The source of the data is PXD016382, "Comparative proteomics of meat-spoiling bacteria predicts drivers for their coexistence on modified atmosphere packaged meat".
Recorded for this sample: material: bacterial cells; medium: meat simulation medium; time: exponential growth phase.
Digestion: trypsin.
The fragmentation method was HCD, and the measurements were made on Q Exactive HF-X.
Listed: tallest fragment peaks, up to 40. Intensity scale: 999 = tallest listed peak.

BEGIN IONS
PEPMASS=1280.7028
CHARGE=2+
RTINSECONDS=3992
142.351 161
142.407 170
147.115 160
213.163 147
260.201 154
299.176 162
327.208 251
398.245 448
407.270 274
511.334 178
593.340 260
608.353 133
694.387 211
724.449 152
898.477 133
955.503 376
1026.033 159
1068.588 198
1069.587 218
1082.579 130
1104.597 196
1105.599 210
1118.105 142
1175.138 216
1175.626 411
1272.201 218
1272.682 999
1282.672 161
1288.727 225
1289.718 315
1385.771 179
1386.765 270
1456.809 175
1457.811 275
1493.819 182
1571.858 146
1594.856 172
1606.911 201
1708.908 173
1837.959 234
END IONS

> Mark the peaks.
147.115 (y1 +K); 260.201 (y2 +I); 407.270 (y3 +F); 593.340 (y5 +GE); 694.387 (y6 +T); 898.477 (y8 +GF); 955.503 (y9 +G); 1068.588 (y10 +L); 1272.682 (y12 +GF); 1385.771 (y13 +L); 1456.809 (y14 +A); 213.163 (b2 +VL); 327.208 (b3 +N); 398.245 (b4 +A); 511.334 (b5 +L); 724.449 (b7 +NV); 1104.597 (b10 +ENH); 1175.626 (b11 +A); 1288.727 (b12 +L); 608.353 (b6-NH3); 1272.201 (precursor-NH3^2+); 299.176 (int LNA); 1069.587 (y10 M+1); 1105.599 (b10 M+1); 1386.765 (y13 M+1); 1457.811 (y14 M+1)

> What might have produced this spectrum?
#1 VLNALNVENHALGFLGGFTGEFIK, 0.99

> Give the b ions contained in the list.
b2, b3, b4, b5, b7, b10, b11 and b12.

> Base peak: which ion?
That's y12 at m/z 1272.682, in other words the last 12 residues (GFLGGFTGEFIK), charge 1+.

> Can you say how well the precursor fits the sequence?
+16.6 ppm, based on a calculated m/z of 1280.6816.